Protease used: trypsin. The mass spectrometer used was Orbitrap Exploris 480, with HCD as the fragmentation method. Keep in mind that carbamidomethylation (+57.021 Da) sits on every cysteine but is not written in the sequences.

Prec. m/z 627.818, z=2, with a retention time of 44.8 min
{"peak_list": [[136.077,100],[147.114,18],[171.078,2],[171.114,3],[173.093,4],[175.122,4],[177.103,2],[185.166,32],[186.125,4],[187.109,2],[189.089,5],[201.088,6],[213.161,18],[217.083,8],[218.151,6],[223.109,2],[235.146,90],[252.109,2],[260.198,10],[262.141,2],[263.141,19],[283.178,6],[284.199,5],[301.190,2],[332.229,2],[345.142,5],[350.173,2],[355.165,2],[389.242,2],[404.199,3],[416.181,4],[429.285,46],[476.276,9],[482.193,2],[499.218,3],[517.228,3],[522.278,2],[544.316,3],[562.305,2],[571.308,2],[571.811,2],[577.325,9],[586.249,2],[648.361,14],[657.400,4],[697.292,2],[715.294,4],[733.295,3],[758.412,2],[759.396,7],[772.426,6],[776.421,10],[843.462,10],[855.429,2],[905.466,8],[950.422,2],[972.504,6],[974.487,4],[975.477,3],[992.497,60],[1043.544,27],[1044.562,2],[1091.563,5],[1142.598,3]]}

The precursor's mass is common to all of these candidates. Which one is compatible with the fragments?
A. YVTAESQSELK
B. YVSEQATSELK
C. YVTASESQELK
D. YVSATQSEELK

Candidate B. Matched b and y ions by option: 7 for A, 12 for B, 6 for C and 8 for D.

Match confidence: confident
Ions assigned: 147.114 y1+ | 260.198 y2+ | 389.242 y3+ | 476.276 y4+ | 577.325 y5+ | 648.361 y6+ | 776.421 y7+ | 905.466 y8+ | 992.497 y9+ | 1091.563 y10+ | 263.141 b2+ | 350.173 b3+ | 758.412 y7-H2O+ | 759.396 y7-NH3+ | 974.487 y9-H2O+ | 975.477 y9-NH3+ | 235.146 a2+ | 171.078 int TS-H2O | 173.093 int AT | 187.109 int VS | 189.089 int TS | 217.083 int SE | 345.142 int SEQ | 416.181 int SEQA | 136.077 Imm-Y